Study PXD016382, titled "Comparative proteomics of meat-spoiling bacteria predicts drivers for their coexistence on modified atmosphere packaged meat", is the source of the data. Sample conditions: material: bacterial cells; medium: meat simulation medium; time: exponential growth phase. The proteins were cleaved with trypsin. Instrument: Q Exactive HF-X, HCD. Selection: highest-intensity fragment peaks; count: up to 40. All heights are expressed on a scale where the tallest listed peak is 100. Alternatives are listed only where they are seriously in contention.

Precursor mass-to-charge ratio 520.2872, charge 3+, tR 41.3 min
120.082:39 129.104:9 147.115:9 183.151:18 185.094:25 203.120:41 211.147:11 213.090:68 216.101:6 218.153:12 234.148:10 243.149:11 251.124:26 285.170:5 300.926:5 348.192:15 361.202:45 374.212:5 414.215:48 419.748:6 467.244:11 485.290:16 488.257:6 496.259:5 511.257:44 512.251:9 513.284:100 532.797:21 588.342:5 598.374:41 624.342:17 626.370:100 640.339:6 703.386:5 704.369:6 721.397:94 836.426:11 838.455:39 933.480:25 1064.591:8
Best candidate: RQEVLPDPIYNSK
Est. probability: 0.99
Precursor mass error: +15.8 ppm; Backbone bonds with an ion: 11 of 12; Taxon: Leuconostoc gelidum
Matched peaks: b5 626.37, b4 513.28, y6 721.40, internal PD 213.09, b3 414.22, y6++ 361.20, y4 511.26, a5 598.37, b7 838.46, y8 933.48, internal PD-CO 185.09, internal LP-CO 183.15, y5 624.34, a4 485.29, y3 348.19, y8++ 467.24, y7 836.43, internal LP 211.15, y2 234.15, y1-H2O 129.10, y1 147.12, y6-NH3 704.37, internal PIYN 488.26, internal PIY 374.21, y6-H2O 703.39, b4-NH3 496.26, b2 285.17